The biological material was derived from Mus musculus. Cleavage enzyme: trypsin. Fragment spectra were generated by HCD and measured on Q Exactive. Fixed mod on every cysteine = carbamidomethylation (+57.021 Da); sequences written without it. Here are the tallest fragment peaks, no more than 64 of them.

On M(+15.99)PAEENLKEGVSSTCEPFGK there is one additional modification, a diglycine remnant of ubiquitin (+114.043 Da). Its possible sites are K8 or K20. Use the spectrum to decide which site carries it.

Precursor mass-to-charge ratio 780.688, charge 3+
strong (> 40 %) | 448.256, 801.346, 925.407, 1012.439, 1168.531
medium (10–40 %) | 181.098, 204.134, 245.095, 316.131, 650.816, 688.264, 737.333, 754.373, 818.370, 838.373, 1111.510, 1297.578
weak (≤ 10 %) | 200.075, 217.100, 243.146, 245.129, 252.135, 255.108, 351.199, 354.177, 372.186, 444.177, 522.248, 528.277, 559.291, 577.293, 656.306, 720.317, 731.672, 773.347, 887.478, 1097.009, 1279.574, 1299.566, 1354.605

Agreement with y4+ at 448.256, y9+ at 1012.439 and y11+ at 1168.531 is found for K8 but not for K20. The modification resides on K8; written in full, M(+15.99)PAEENLK(+114.04)EGVSSTCEPFGK.

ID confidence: high
Matched peaks: 181.098 is b2-CH4SO+ | 204.134 is y2+ | 217.100 is a2+ | 245.095 is b2+ | 245.129 is int(PF) | 252.135 is b3-CH4SO+ | 316.131 is b3+ | 351.199 is y3+ | 354.177 is int(K(+114.04)E-H2O) | 372.186 is int(K(+114.04)E) | 448.256 is y4+ | 522.248 is b8++ | 528.277 is int(K(+114.04)EGV) | 559.291 is y5-H2O+ | 577.293 is y5+ | 656.306 is b11-NH3++ | 688.264 is b6+ | 731.672 is y19+++ | 737.333 is y6+ | 773.347 is a7+ | 801.346 is b7+ | 838.373 is y7+ | 925.407 is y8+ | 1012.439 is y9+ | 1097.009 is y19++ | 1111.510 is y10+ | 1168.531 is y11+ | 1279.574 is y12-H2O+ | 1297.578 is y12+